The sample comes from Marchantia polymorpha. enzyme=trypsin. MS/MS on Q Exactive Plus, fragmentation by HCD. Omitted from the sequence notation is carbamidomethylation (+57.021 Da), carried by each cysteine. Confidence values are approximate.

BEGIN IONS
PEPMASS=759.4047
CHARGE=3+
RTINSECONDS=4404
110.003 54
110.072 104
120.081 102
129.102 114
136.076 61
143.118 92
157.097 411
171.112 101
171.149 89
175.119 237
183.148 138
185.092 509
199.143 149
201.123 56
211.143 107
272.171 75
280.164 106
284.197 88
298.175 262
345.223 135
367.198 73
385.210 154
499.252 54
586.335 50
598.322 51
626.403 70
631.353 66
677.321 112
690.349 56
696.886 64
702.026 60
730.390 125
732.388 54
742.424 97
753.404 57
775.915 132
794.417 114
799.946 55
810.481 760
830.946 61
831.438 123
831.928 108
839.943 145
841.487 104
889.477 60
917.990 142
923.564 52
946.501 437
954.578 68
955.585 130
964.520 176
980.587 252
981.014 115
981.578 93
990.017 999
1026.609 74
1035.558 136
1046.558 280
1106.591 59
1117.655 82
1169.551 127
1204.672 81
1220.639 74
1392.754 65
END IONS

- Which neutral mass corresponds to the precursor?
  The neutral mass is 2275.192 Da, from (m/z − 1.00728) × 3.

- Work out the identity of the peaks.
  y21++ 990.017; y8 810.481; b2 185.092; y20++ 946.501; a2 157.097; y22++ 1046.558; b3 298.175; y10 980.587; y1 175.119; b4 385.210; y17++ 839.943; y19++ 917.990; internal PI-CO 183.148; y3 345.223; y16++ 775.915; y23+++ 730.390; y17-NH3++ 831.438; y21-H2O++ 981.014; b15++ 677.321; internal PI 211.143; b3-H2O 280.164; imm. H 110.072; internal GL 171.112; internal GL-CO 143.118; internal IAV 284.197; y11 1117.655; y12 1204.672; b4-H2O 367.198; y6 626.403; y14 1392.754; y14++ 696.886; y17-H2O++ 830.946; y18++ 889.477; precursor-H2O+++ 753.404; internal IS 201.123; b6 499.252; y9 923.564; b7 598.322

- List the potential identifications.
    SPISGGVQSATSSHGLPSPAIAVR (0.99)